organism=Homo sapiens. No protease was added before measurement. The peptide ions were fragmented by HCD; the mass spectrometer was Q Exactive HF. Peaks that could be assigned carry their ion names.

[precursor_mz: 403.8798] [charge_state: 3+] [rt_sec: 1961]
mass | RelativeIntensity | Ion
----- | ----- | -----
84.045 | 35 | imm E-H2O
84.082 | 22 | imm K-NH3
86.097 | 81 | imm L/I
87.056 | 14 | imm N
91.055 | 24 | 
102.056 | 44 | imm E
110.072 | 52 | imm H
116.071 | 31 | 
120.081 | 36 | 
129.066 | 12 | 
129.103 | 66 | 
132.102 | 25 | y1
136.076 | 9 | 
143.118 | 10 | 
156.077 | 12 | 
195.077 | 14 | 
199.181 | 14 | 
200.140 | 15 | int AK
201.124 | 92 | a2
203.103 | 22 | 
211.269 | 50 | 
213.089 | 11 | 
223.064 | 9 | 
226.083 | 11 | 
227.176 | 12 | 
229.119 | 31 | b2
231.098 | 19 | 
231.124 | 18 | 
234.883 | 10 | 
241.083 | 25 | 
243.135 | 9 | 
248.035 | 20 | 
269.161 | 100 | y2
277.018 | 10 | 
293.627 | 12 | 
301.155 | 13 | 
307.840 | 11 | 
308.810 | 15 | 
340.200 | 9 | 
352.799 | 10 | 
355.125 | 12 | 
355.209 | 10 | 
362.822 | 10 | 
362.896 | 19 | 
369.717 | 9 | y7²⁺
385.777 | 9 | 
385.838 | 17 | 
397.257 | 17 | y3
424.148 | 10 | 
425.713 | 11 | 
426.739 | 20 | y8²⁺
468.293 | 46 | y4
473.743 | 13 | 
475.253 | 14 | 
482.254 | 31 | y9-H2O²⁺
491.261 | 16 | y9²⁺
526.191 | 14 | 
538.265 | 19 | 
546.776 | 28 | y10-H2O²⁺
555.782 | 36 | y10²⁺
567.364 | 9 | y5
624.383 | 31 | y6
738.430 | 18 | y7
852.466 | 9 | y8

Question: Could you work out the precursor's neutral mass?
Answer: 1208.618 Da, i.e. (m/z − 1.00728) × 3.

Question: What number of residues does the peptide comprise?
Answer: It has 11 residues.

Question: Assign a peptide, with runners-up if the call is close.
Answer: VEENNGVAKHI, very strong, 99%